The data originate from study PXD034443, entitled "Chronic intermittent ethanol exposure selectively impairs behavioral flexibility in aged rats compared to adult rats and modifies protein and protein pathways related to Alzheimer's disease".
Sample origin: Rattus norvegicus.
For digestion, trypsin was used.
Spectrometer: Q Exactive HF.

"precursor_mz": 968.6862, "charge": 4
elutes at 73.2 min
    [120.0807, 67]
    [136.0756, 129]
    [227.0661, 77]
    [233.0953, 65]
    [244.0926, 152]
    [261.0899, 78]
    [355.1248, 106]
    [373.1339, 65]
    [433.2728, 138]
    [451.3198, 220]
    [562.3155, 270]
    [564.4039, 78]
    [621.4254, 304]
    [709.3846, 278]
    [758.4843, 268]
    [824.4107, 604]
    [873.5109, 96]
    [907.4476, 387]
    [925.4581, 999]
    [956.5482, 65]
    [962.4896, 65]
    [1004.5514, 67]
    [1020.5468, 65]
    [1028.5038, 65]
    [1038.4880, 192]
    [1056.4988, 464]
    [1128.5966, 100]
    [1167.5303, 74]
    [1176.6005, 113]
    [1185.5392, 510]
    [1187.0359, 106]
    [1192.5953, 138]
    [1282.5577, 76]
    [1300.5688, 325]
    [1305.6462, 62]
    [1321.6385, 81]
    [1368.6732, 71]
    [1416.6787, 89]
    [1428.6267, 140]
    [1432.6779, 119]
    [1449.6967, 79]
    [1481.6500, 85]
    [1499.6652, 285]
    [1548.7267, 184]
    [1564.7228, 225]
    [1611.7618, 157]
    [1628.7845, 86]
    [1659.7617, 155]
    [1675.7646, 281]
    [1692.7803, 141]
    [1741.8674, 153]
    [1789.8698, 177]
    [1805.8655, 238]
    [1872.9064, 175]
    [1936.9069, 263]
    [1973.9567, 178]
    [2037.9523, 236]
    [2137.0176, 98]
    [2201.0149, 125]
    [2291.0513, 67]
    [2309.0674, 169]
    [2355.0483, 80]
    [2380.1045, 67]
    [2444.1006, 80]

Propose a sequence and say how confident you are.
  [TMTpro]-QEFDTMEDQAGDYTMLQDQEGDM[Oxidation]DHGLK[TMTpro] - very likely, 95%

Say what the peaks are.
- 451.3198: y1
- 564.4039: y2
- 621.4254: y3
- 758.4843: y4
- 873.5109: y5
- 1020.5468: y6
- 1192.5953: y8
- 1321.6385: y9
- 1449.6967: y10
- 1564.7228: y11
- 1692.7803: y12
- 1805.8655: y13
- 1936.9069: y14
- 2037.9523: y15
- 2201.0149: y16
- 1187.0359: y18++
- 2444.1006: y19
- 433.2728: b1
- 562.3155: b2
- 709.3846: b3
- 824.4107: b4
- 925.4581: b5
- 1056.4988: b6
- 1185.5392: b7
- 1300.5688: b8
- 1428.6267: b9
- 1499.6652: b10
- 956.5482: y6-CH4SO
- 1128.5966: y8-CH4SO
- 1432.6779: y10-NH3
- 1628.7845: y12-CH4SO
- 1675.7646: y12-NH3
- 1741.8674: y13-CH4SO
- 1872.9064: y14-CH4SO
- 1973.9567: y15-CH4SO
- 2137.0176: y16-CH4SO
- 2309.0674: y18-CH4SO
- 2355.0483: y18-H2O
- 2380.1045: y19-CH4SO
- 907.4476: b5-H2O
- 1038.4880: b6-H2O
- 1167.5303: b7-H2O
- 1282.5577: b8-H2O
- 1481.6500: b10-H2O
- 1028.5038: a6
- 233.0953: TM internal
- 244.0926: DQ internal
- 261.0899: ME internal
- 355.1248: EDQ-H2O internal
- 373.1339: EDQ internal
- 120.0807: Imm-F
- 136.0756: Imm-Y